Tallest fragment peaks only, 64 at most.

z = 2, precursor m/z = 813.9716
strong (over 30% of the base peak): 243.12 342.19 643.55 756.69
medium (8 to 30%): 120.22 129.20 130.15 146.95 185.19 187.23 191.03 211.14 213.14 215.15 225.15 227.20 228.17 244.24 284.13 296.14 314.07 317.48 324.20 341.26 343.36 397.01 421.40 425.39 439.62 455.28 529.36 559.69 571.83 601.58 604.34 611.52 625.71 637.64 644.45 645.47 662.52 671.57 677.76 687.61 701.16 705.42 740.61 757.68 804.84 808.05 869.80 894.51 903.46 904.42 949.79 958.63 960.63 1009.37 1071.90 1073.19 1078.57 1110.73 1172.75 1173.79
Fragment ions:
  129.20 y(1)-H2O
  130.15 y(1)-NH3
  215.15 a(2)
  225.15 b(2)-H2O
  228.17 y(2)-H2O
  243.12 b(2)
  317.48 y(3)
  324.20 b(3)-H2O
  342.19 b(3)
  455.28 b(4)
  529.36 y(5)-NH3
  643.55 y(6) or y(12) 2+
  671.57 b(6)
  756.69 y(7)
  757.68 y(7) M+1
  869.80 y(8)
  1172.75 y(11)
Top hit: ELVITDSILPTQAVK
How sure: very high, 99%
Formula: C73H127N17O24
Cleavages seen: 7 of 14
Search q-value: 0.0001
Source protein: Ribose-phosphate pyrophosphokinase (prs, A0A1S1P580)
Protein positions: 268-282
Neutral mass: 1625.929 Da

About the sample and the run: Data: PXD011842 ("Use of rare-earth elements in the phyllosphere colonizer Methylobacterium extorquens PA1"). Source organism: Methylorubrum extorquens PA1. Experimental condition: strain: PA1; material: bacterial cells. Digestion: trypsin. Tandem mass spectra were obtained on Orbitrap Fusion by means of HCD fragmentation. Low-resolution MS/MS; allow 0.5 m/z on fragment masses.